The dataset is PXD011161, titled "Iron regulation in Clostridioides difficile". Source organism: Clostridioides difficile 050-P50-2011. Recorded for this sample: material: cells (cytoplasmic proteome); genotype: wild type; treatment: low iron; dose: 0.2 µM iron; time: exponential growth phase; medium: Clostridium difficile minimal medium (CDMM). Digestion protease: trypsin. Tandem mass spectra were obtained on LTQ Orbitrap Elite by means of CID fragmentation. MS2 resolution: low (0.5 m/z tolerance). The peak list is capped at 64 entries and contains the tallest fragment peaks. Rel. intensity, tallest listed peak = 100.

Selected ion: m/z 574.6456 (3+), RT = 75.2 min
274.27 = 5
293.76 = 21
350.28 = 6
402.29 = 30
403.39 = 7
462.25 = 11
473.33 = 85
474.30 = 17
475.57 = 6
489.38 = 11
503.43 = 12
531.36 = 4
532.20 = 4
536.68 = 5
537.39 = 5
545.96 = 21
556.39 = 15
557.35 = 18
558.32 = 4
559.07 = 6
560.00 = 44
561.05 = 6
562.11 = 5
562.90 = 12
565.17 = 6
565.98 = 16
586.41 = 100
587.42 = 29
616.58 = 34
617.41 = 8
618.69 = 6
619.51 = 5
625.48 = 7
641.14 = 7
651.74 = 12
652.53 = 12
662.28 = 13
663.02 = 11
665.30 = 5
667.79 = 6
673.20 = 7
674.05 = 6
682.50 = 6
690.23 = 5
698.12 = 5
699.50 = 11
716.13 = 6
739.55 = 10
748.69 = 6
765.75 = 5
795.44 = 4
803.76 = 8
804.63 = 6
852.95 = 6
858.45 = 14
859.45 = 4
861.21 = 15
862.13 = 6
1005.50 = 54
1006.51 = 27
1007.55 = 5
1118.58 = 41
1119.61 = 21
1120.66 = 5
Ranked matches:
1. EPTASFKDFILAQVR - 0.99
Modifications: none
Monoisotopic mass: 1720.9148 Da
Backbone bonds with an ion: 8 of 14
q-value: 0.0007
Neutral mass: 1720.915 Da
Annotated peaks: y2+ at 274.27, y5++ at 293.76, y6++ at 350.28, y3+ at 402.29, y3+ 13C at 403.39, y4+ at 473.33, y4+ 13C at 474.30, b9-H2O++ at 503.43, b10-H2O++ at 560.00, y5+ at 586.41, y5+ 13C at 587.42, b11-H2O++ at 616.58, b11++ at 625.48, y11++ at 662.28, y6-NH3+ at 682.50, y12++ at 698.12, y6+ at 699.50, y13-H2O++ at 739.55, y13++ at 748.69, b8-H2O+ at 858.45, b9-H2O+ at 1005.50, b9-H2O+ 13C at 1006.51, b10-H2O+ at 1118.58, b10-H2O+ 13C at 1119.61